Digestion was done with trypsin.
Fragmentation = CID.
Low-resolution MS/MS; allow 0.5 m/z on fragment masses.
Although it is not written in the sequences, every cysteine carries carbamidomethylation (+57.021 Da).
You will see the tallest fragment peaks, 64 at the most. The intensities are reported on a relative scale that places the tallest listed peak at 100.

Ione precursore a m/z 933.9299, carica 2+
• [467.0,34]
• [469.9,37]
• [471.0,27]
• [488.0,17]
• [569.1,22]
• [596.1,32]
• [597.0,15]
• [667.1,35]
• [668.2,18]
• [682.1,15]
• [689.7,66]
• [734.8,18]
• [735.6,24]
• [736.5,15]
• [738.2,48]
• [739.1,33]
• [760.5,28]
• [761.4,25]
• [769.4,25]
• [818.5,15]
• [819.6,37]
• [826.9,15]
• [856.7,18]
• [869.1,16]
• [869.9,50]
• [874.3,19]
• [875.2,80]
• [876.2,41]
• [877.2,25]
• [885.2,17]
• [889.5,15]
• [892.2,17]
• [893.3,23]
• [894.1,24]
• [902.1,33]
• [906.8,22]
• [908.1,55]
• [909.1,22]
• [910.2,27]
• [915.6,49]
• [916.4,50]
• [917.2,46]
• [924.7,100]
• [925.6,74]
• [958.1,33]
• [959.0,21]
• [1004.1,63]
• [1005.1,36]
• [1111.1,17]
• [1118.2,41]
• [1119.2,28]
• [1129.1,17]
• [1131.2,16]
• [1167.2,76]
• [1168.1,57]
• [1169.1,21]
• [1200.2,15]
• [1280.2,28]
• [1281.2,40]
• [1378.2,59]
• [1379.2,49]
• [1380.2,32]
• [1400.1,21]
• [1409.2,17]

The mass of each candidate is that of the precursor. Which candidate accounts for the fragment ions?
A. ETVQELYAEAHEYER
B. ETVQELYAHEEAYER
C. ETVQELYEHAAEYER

The answer is C, ETVQELYEHAAEYER. How many b and y ions match? 10 for A, 11 for B and 15 for C.

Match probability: 99%
Annotation:
- y3, 467.0
- y4, 596.1
- y5, 667.1
- y6, 738.2
- y7, 875.2
- y8, 1004.1
- y9, 1167.2
- y12++, 769.4
- b5-H2O, 569.1
- b6-H2O, 682.1
- precursor-H2O++, 924.7
- y4 isotope, 597.0
- y5 isotope, 668.2
- y7 isotope, 876.2
- y8 isotope, 1005.1
- y9 isotope, 1168.1